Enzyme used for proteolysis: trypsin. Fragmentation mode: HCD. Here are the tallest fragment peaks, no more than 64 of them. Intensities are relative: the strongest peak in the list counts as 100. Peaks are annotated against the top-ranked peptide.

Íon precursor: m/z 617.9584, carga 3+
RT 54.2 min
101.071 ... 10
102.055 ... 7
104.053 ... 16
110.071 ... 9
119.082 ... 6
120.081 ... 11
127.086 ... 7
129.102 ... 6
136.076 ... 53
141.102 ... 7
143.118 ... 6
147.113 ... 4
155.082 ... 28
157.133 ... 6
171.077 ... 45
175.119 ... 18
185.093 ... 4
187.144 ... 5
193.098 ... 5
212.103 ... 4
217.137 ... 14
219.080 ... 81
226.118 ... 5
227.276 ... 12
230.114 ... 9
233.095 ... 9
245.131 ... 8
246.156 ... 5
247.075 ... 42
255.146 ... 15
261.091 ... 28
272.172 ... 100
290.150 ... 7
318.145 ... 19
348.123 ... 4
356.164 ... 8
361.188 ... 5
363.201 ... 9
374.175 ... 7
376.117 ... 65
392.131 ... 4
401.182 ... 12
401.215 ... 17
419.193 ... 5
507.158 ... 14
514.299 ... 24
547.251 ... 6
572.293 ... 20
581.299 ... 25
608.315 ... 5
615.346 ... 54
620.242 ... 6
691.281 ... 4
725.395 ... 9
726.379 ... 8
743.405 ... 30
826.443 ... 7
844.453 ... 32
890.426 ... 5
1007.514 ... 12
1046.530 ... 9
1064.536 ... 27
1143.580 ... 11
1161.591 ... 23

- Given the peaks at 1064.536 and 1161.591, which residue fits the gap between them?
  Subtraction gives 97.055, which matches the residue mass of proline (P) (97.053).

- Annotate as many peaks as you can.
  y1 (175.119) | y2 (272.172) | y3 (401.215) | y4 (514.299) | y5 (615.346) | y6 (743.405) | y7 (844.453) | y8 (1007.514) | y9 (1064.536) | y10 (1161.591) | y10++ (581.299) | b2 (247.075) | b3 (376.117) | b4 (507.158) | b5 (620.242) | b6 (691.281) | y2-NH3 (255.146) | y6-H2O (725.395) | y6-NH3 (726.379) | y6-H2O++ (363.201) | y7-H2O (826.443) | y9-H2O (1046.530) | y10-H2O (1143.580) | y10-H2O++ (572.293) | a2 (219.080) | a3 (348.123) | int(PG-CO) (127.086) | int(PG) (155.082) | int(TQ-H2O) (212.103) | int(ML-CO) (217.137) | int(APG) (226.118) | int(TQ) (230.114) | int(ME-CO) (233.095) | int(ML) (245.131) | int(ME) (261.091) | int(PGY) (318.145) | int(EML-H2O) (356.164) | int(EML) (374.175) | int(MEM) (392.131) | int(PGYT) (419.193) | int(PGYTQ) (547.251) | immonium Q (101.071) | immonium E (102.055) | immonium M (104.053) | immonium Y (136.076)

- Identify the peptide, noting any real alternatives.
  DMEMLAPGYTQTLEPR (0.99)

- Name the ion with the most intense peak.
  The peak at m/z 272.172 is assigned to y2, which represents the last 2 residues (PR), charge 1+.